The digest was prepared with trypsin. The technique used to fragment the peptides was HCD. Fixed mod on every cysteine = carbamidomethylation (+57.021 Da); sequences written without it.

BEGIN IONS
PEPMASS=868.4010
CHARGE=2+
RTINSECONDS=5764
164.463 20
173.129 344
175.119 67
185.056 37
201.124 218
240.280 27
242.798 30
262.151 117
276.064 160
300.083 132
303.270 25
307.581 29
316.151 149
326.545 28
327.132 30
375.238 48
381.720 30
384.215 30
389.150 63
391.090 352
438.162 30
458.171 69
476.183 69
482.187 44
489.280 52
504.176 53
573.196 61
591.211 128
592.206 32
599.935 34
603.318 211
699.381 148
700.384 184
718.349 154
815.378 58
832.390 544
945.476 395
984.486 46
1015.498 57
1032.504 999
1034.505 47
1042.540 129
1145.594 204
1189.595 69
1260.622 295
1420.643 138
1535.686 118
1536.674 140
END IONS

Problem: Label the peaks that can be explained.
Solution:
173.129 → a2
175.119 → y1
201.124 → b2
262.151 → y2
276.064 → int(DC)
316.151 → b3
375.238 → y3
389.150 → int(LDC)
391.090 → int(DCD)
458.171 → b4-H2O
476.183 → b4
489.280 → y4
504.176 → int(LDCD)
573.196 → b5-H2O
591.211 → b5
603.318 → y5
718.349 → y6
815.378 → y7-NH3
832.390 → y7
945.476 → y8
1015.498 → y9-NH3
1032.504 → y9
1145.594 → y10
1260.622 → y11
1420.643 → y12
1535.686 → y13

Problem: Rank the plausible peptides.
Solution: SLDCDLSLNDNNISR
Probability: 99%
Next best: none close

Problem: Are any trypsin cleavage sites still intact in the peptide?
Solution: Zero.

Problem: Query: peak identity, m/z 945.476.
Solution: m/z 945.476 is y8: the last 8 residues (LNDNNISR), charge 1+.

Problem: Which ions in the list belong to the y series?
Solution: y1, y2, y3, y4, y5, y6, y7, y8, y9, y10, y11, y12 and y13.